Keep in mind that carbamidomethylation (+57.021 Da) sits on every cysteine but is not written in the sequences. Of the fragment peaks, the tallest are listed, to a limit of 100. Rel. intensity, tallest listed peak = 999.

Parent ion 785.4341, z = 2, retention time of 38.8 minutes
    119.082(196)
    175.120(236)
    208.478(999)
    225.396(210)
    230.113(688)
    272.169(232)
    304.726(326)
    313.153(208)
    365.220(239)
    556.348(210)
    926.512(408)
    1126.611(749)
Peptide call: TQTISLGQGQGPIAAK - 90%
Theoretical neutral mass: 1568.8522 Da
Mass error: +0.9 ppm
Matched intensity: 48%
Bond coverage: 4 of 15
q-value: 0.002
Neutral mass: 1568.854 Da
Stretches of unproven order: T1-Q2, T3-I4, S5-L6, G7-Q10, G11-K16
Assigned peaks: 230.11 -> b2, 313.15 -> b3-H2O, 556.35 -> y6, 926.51 -> y10, 1126.61 -> y12

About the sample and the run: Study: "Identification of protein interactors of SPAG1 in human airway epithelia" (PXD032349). Sample species: Homo sapiens. Protease for the digest: trypsin. Spectra were recorded on Q Exactive HF using HCD fragmentation.